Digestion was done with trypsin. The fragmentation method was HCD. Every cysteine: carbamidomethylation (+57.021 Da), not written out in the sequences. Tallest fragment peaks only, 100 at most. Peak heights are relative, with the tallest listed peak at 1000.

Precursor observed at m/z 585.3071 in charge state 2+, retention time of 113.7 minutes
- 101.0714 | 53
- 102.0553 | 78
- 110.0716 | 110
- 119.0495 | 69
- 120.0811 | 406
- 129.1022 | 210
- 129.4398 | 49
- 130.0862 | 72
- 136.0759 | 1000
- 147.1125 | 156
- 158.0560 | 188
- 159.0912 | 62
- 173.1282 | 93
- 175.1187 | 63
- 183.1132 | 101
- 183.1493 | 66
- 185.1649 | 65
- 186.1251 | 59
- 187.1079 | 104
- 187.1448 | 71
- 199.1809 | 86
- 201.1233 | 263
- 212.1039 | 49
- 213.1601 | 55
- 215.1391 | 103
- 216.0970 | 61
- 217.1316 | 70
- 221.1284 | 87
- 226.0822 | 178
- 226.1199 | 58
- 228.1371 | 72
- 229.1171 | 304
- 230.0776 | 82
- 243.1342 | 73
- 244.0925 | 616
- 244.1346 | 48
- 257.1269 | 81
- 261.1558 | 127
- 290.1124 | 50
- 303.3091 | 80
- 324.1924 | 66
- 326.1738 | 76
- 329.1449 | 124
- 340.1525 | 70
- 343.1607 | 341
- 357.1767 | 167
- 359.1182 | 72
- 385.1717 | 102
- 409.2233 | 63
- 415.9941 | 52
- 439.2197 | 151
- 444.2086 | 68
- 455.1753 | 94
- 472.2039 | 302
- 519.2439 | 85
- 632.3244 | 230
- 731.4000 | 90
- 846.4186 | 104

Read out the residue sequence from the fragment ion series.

Taking the precursor at m/z 585.3071 with its charge of 2+, we get a neutral mass of 1168.600 Da.

Beginning at water plus a proton (19.018), read the y ions from the C-terminus:
y1 147.1125: +128.0947 = K
y2 261.1558: +114.0433 = N
y4 519.2439: +258.0881 = a gap consistent with E + E
y5 632.3244: +113.0805 = L/I
y6 731.4000: +99.0756 = V
y7 846.4186: +115.0186 = D
Final y -> MH+: 323.19 = an open gap

Take a proton (1.007) as the start and read the b series from the N-terminus:
b ion 324.1924: +323.1851 = an open gap
b ion 439.2197: +115.0273 = D

Result: [323.1851]DVL[258.0881]NK, incomplete where a mass is shown. Mass does not tell L from I, so L stands for either.

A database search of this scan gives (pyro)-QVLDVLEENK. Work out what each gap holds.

(pyro)-QVL weighs 323.185, for the gap of 323.1851.
EE weighs 258.085, for the gap of 258.0881.
Peptide mass: 1168.598 Da (calculated).

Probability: 99%
Ions assigned: y1 = 147.1125; y2 = 261.1558; y4 = 519.2439; y5 = 632.3244; y6 = 731.4000; y7 = 846.4186; b3 = 324.1924; b4 = 439.2197; y1-H2O = 129.1022; y1-NH3 = 130.0862; a2 = 183.1132; immonium Q = 101.0714; immonium E = 102.0553